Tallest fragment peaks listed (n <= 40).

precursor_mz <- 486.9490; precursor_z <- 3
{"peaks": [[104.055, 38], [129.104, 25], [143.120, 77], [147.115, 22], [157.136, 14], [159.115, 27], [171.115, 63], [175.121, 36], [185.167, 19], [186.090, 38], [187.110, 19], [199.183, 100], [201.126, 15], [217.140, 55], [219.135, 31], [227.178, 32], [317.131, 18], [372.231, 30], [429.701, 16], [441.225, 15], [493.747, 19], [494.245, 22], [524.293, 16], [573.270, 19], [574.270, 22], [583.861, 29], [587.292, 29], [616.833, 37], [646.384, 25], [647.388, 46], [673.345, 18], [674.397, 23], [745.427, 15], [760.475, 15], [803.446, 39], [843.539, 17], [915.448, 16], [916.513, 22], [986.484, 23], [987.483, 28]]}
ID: LIANMLESQGVKR [99%]
Molecular formula: C62H111N19O19S; Calculated monoisotopic mass: 1457.8024 Da; Bonds covered: 5 of 12; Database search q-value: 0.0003; Neutral mass: 1457.825 Da
Matched peaks: 104.055 is immonium M, 175.121 is y1, 199.183 is a2, 227.178 is b2, 317.131 is internal ANM, 524.293 is y9²⁺, 616.833 is y11²⁺, 674.397 is y6, 803.446 is y7

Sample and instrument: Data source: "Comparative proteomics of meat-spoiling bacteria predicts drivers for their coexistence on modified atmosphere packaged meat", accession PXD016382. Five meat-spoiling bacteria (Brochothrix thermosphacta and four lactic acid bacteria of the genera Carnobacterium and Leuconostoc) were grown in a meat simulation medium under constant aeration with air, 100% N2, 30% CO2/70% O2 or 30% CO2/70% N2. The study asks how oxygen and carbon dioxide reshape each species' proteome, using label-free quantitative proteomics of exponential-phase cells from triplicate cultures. Cleaved with trypsin. Acquisition details: instrument Q Exactive HF-X, fragmentation HCD.